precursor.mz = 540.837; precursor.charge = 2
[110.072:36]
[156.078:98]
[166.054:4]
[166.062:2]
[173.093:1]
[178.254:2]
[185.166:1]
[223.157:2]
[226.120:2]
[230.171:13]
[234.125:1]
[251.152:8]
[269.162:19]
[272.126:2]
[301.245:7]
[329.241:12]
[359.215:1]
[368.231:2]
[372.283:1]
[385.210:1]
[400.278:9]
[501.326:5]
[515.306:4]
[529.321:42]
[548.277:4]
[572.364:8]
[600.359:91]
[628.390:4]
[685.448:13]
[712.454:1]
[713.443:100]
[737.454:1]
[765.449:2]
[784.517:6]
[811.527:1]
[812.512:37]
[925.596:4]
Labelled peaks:
m/z 156.08: y1+
m/z 269.16: y2+
m/z 368.23: y3+
m/z 329.24: b1+
m/z 400.28: b2+
m/z 529.32: b3+
m/z 600.36: b4+
m/z 713.44: b5+
m/z 812.51: b6+
m/z 925.60: b7+
m/z 251.15: y2-H2O+
m/z 301.25: a1+
m/z 372.28: a2+
m/z 501.33: a3+
m/z 572.36: a4+
m/z 685.45: a5+
m/z 784.52: a6+
m/z 272.13: int(AEA)
m/z 385.21: int(AEAL)
m/z 110.07: imm(H)
m/z 230.17: intact tag
Ranking:
- (+229.16)-VAEALVLH, probability 99%
PTMs: a TMT 6/10/11-plex tag on the N-terminus | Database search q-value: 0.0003 | Species: Desulfitobacterium hafniense | Observed mass: 1079.659 Da | Termini: one end was not made by the enzyme

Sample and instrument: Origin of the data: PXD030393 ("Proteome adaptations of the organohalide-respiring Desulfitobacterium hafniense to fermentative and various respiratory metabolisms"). The material is from Desulfitobacterium hafniense DCB-2. The peptides come from proteins digested with trypsin. Recorded with HCD fragmentation (instrument: Orbitrap Fusion Lumos).